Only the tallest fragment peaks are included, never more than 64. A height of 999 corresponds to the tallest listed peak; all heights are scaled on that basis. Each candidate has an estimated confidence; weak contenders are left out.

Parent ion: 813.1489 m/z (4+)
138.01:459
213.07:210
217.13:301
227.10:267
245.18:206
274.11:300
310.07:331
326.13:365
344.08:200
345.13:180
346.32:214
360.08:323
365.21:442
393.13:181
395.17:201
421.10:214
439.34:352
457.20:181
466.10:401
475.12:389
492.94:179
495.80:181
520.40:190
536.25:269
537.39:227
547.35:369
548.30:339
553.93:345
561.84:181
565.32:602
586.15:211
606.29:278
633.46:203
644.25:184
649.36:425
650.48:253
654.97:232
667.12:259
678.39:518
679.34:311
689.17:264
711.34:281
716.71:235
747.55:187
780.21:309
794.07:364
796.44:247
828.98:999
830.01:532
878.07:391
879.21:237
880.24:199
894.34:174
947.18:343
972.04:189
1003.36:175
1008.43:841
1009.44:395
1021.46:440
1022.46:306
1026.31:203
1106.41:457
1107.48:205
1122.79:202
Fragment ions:
  365.21 b3
  457.20 y4-NH3
  466.10 b4
  565.32 b5
  633.46 b11++
  667.12 y11++
  678.39 b6
  711.34 y18+++ or y19-H3PO4+++
  796.44 y7-H3PO4
  878.07 y15++
  894.34 y7
  1008.43 y26+++ or y9-H3PO4
  1009.44 y8
  1021.46 b9
  1022.46 b9 isotope
  1106.41 y9
  1107.48 y9 isotope
Top candidate: INHTVILDDPFDDPPDLLIPDRS[+79.9663]PEPTK (0.70); alternatively INHTVILDDPFDDPPDLLIPDRSPEPT[+79.9663]K (0.30)
Positional isomers that this scan does not fully resolve.
Taxon: Mus musculus

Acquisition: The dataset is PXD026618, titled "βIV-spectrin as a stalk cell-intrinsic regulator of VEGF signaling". Sample origin: Mus musculus. Sample conditions: material: endothelial cells; extract: phosphopeptide enrichment, Fe-NTA. Analysis was carried out on Orbitrap Fusion Lumos. Fragment tolerance: 0.5 m/z.